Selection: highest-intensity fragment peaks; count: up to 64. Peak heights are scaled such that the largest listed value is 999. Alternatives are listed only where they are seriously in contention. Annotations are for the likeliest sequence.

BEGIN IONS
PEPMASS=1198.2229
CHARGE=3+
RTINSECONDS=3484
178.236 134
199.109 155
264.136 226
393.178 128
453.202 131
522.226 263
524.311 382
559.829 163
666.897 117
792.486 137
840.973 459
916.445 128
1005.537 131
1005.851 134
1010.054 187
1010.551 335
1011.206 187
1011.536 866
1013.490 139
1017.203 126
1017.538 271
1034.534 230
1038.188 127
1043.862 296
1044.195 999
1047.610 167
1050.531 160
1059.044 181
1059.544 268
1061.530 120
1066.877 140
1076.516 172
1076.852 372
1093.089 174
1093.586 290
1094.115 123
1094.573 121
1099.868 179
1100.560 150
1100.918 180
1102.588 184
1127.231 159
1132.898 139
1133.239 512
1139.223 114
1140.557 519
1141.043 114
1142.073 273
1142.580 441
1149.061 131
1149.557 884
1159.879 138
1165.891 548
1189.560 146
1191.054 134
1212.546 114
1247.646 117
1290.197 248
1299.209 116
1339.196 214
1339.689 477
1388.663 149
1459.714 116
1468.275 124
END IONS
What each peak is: 792.486 -> y7, 1047.610 -> y10 +PAS, 524.311 -> y10^2, 559.829 -> y11^2 +A, 666.897 -> y13^2 +TL, 840.973 -> y16^2 +PNH, 1059.044 -> y20^2, 1191.054 -> y22^2 +PS(+79.97), 1076.516 -> y30^3, 199.109 -> b2 +TP, 1010.054 -> y20-98^2, 1050.531 -> y20-17^2, 1142.073 -> y22-98^2, 1339.196 -> y26-98^2, 1010.551 -> y20-98^2 M+1, 1059.544 -> y20^2 M+1, 1076.852 -> y30^3 M+1, 1142.580 -> y22-98^2 M+1, 1339.689 -> y26-98^2 M+1
Proposed peptides:
1. TPS(+79.97)PPEEPSPLPS(+79.97)PTAS(+79.97)PNHTLAPASPAPVRPR [about even]
2. TPS(+79.97)PPEEPSPLPS(+79.97)PT(+79.97)ASPNHTLAPASPAPVRPR [less likely]
3. T(+79.97)PSPPEEPSPLPS(+79.97)PTAS(+79.97)PNHTLAPASPAPVRPR [less likely]
The peaks do not settle the modification site.
Neutral mass: 3591.647 Da

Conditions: organism=Mus musculus. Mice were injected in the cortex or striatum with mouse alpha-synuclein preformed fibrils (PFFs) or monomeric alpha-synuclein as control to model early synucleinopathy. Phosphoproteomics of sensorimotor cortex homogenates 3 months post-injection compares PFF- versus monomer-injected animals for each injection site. Experimental condition: strain: C57; material: sensorimotor cortex homogenate; treatment: alpha-synuclein preformed fibrils; time: 3 months post-injection; extract: phosphopeptide enrichment (PolyMAC). The proteins underwent trypsin digestion. MS/MS on Orbitrap Fusion Lumos, fragmentation by HCD.